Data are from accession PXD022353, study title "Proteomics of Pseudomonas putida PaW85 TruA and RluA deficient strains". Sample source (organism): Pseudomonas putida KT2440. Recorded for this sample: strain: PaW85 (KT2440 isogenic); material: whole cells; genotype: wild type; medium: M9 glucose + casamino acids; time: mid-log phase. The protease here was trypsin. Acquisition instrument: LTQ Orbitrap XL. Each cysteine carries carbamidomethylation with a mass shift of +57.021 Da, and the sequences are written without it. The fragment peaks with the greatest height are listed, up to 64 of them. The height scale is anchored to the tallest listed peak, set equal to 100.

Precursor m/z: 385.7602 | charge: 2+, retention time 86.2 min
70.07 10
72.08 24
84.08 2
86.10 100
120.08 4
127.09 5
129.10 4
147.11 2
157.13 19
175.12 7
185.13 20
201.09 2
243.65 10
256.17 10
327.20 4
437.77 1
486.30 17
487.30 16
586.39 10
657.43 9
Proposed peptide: IAAAIALK
Assignment confidence: 0.98
Modified residues: none
Calculated monoisotopic mass: 769.5062 Da
Mass error: -0.4 ppm
Share of listed intensity explained: 65%
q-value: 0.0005
Order not fixed by the main ion series: I5-L7
Fragment matches:
| m/z | ion |
|---|---|
| 147.11 | y1 +K |
| 586.39 | y6 |
| 657.43 | y7 +A |
| 185.13 | b2 +IA |
| 256.17 | b3 +A |
| 327.20 | b4 +A |
| 129.10 | y1-18 |
| 157.13 | a2 |
| 84.08 | imm K-17 |
| 86.10 | imm L/I |